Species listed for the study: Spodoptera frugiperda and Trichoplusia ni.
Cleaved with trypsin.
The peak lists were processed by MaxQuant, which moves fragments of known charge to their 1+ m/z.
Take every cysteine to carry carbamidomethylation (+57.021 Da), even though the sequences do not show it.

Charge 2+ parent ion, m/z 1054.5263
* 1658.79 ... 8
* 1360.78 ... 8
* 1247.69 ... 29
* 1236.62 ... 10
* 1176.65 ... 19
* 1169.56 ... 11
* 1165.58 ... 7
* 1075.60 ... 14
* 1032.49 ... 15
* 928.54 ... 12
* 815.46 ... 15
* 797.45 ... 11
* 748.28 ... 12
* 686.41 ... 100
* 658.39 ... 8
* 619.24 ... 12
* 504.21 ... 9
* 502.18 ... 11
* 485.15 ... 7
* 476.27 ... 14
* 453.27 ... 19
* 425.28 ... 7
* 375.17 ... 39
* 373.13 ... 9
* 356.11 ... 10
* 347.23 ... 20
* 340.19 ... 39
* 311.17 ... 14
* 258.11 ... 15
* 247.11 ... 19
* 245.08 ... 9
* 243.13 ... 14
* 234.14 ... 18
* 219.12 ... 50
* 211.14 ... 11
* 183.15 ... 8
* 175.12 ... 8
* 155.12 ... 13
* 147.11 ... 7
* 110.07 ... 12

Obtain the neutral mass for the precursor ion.
(m/z − 1.00728) × 2 = 2107.038 Da.

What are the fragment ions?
{"y6": 686.41, "a2": 219.12, "internal-LEP": 340.19, "b3": 375.17, "y11": 1247.69, "y3": 347.23, "b2": 247.11, "internal-LEPL": 453.27, "y10": 1176.65, "y2": 234.14, "y7": 815.46, "internal-QE": 258.11, "y4": 476.27, "internal-EI": 243.13, "b3-CH4SO": 311.17, "y9": 1075.60, "b5": 619.24, "y8": 928.54, "b6": 748.28, "internal-QEDE": 502.18, "internal-PL": 211.14, "b4": 504.21, "internal-ED": 245.08, "internal-QED": 373.13, "y12": 1360.78, "internal-PL-CO": 183.15, "y1": 147.11}

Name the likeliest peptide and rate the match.
M[Oxidation]VQEDEIATFLEPLEISK
Assignment confidence: high, 99%

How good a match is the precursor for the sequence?
Referenced to the computed m/z of 1054.5270, the error is -0.7 ppm.

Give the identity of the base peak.
m/z 686.41 is due to y6, that is, the last 6 residues (PLEISK), charge 1+.

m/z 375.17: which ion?
That's b3 at m/z 375.17, in other words the first 3 residues (MVQ), charge 1+.